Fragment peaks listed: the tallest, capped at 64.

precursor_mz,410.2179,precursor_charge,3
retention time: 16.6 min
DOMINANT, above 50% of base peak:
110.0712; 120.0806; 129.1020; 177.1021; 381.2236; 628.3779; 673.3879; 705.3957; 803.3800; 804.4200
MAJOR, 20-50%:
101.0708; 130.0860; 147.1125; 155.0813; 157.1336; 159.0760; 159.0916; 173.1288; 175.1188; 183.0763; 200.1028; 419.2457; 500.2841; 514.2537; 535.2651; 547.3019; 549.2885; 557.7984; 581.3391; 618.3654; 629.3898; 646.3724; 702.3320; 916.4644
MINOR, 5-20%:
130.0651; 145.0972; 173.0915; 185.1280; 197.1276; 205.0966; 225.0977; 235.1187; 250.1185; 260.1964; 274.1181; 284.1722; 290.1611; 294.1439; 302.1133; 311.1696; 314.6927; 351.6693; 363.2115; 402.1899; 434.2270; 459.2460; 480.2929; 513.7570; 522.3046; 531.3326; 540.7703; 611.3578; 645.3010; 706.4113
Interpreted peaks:
mz,ion
110.0712,immonium H
120.0806,immonium F
803.3800,y7+
702.3320,y6+
175.1188,y1+
916.4644,y8+
101.0708,immonium Q
514.2537,y9-NH3++
157.1336,a2+
402.1899,y7++
351.6693,y6++
513.7570,y9-H2O++
459.2460,y3+
185.1280,b2+
Putative IDs:
1. IAQLTGGEHFR (confidence 0.70)
2. IAQITGGEHFR (confidence 0.30)
The I/L forms fit the peaks equally well.

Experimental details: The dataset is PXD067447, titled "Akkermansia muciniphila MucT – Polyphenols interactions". The biological material was derived from Akkermansia muciniphila ATCC BAA-835. Enzyme: trypsin. Which instrument and fragmentation? Orbitrap Exploris 480 and HCD.